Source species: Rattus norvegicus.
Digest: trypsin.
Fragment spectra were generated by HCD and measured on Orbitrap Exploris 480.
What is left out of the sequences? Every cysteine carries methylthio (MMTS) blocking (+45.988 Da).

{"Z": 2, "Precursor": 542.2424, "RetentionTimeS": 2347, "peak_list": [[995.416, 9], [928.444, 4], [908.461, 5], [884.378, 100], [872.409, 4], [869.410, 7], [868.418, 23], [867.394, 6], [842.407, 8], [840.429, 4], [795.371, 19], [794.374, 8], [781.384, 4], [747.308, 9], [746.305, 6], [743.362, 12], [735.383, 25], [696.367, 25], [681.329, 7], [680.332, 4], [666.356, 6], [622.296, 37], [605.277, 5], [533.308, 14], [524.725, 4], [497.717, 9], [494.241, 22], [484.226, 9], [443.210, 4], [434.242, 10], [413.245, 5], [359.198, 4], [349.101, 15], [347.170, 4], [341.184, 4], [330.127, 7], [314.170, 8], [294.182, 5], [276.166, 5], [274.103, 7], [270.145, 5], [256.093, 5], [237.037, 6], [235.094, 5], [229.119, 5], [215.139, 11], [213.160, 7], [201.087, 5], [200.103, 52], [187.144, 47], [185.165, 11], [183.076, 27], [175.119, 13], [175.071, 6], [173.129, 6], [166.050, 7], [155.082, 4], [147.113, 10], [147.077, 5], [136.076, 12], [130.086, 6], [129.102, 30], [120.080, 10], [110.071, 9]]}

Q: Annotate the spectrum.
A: 175.119 y1 | 276.166 y2 | 494.241 y4 | 622.296 y5 | 735.383 y6 | 884.378 y7 | 200.103 b2 | 349.101 b3 | 605.277 y5-NH3 | 995.416 y8-NH3 | 497.717 y8-H2O^2 | 183.076 b2-NH3

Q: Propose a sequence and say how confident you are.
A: AQCIQSMTR
Assignment confidence: 0.99